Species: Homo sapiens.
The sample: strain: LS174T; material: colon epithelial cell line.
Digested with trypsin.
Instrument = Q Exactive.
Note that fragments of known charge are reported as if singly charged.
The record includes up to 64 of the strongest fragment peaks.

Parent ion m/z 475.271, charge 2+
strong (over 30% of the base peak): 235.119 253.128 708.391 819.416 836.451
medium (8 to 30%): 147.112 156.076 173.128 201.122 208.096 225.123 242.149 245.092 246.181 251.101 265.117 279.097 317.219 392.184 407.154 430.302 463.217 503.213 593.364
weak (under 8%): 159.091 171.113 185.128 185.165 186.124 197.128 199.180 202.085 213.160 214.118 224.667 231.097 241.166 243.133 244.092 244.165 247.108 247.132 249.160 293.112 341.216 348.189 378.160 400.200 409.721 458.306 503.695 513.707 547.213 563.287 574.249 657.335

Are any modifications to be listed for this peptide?
No, none.

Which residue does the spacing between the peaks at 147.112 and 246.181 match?
The difference is 99.069, which corresponds to valine (V), residue mass 99.068.

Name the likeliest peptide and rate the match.
LQDYIAVK
Certainty: almost certain
Other candidates: n/a

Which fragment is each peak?
708.391 (y6+), 819.416 (y7-NH3+), 836.451 (y7+), 317.219 (y3+), 463.217 (internal DYIA), 392.184 (internal DYI), 593.364 (y5+), 147.112 (y1+), 279.097 (internal DY), 242.149 (b2+), 246.181 (y2+), 225.123 (b2-NH3+), 503.213 (b4-NH3+), 407.154 (internal QDY), 251.101 (internal DY-CO), 430.302 (y4+), 244.092 (internal QD), 348.189 (internal YIA), 409.721 (y7-H2O++), 185.128 (internal IA), 171.113 (internal AV)

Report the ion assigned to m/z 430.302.
m/z 430.302, ion y4+, the last 4 residues (IAVK), charge 1+.

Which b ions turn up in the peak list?
b2.

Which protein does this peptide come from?
Small ribosomal subunit protein uS7 (RPS5, P46782), residues 35 to 42.